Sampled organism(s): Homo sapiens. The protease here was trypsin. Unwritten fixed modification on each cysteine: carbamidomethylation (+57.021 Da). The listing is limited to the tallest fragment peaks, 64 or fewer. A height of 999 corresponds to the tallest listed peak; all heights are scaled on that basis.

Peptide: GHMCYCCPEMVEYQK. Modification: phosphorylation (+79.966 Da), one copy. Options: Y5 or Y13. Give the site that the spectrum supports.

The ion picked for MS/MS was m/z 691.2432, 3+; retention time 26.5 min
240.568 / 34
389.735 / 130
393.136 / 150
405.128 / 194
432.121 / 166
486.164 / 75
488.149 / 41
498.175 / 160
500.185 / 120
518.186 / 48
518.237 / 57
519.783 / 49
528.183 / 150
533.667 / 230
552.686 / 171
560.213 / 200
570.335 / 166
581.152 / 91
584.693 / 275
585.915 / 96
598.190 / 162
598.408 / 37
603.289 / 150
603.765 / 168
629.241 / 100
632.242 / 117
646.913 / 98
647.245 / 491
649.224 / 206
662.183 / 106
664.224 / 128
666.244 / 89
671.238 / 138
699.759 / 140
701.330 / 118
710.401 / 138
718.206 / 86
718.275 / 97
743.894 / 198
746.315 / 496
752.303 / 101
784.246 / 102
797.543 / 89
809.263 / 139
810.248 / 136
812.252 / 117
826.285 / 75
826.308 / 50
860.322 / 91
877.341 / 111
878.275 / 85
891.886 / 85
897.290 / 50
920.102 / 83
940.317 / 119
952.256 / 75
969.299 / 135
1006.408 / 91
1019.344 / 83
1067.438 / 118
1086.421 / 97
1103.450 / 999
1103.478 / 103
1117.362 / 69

The peptide is GHMCYCCPEMVEY[+79.9663]QK, with the modification on Y13. Localization to Y13 is in line with y4 at 647.245, y5 at 746.315 and y8 at 1103.450; localization to Y5 is not.

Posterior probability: 99%
Annotation:
1103.45  y8
746.32  y5
647.25  y4
533.67  b8++
649.22  b5
405.13  b6++
598.19  b9++
809.26  b6
969.30  b7
632.24  y9++
877.34  y6
629.24  y4-H2O
1086.42  y8-NH3
860.32  y6-NH3
1006.41  y7
486.16  b4